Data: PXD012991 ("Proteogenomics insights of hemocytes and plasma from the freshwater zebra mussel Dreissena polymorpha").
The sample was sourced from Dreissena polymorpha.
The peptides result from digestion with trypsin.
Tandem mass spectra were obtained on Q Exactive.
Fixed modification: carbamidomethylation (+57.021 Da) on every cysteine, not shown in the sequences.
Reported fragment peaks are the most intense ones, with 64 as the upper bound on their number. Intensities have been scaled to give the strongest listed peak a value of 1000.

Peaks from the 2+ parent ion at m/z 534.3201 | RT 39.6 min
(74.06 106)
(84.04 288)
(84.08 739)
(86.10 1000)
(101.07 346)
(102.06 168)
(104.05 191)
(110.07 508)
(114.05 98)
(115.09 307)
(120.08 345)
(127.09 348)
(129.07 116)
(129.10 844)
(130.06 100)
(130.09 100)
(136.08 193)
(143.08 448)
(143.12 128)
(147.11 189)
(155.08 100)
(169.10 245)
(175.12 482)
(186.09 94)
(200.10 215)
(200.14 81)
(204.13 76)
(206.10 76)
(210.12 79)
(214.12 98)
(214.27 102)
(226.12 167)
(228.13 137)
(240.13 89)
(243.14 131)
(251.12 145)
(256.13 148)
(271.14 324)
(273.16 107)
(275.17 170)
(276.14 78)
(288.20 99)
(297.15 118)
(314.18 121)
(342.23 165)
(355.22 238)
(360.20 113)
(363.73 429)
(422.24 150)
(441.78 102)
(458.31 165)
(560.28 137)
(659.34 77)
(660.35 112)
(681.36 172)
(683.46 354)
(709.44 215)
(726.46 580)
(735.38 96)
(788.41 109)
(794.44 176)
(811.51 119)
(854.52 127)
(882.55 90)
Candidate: AAAGAPK[Carbamyl]GILR (0.90)
Modified residues: carbamylation on K7 | Mass error: +0.9 ppm | Explained intensity: 37% | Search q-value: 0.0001 | From protein: Clathrin heavy chain linker core motif domain-containing protein (DPMN_010658, A0A9D4N2N6) | Position in protein: 392-402 | Neutral mass: 1066.626 Da
Peak labels:
immonium L/I: 86.10
y6: 726.46
y1: 175.12
b2: 143.08
y6²⁺: 363.73
b4: 271.14
a2: 115.09
y6-NH3²⁺: 355.22
y6-NH3: 709.44
internal AAG: 200.10
internal GAP: 226.12
y4: 458.31
a4: 243.14
y8: 854.52
b7-NH3²⁺: 297.15
y2: 288.20
b3: 214.12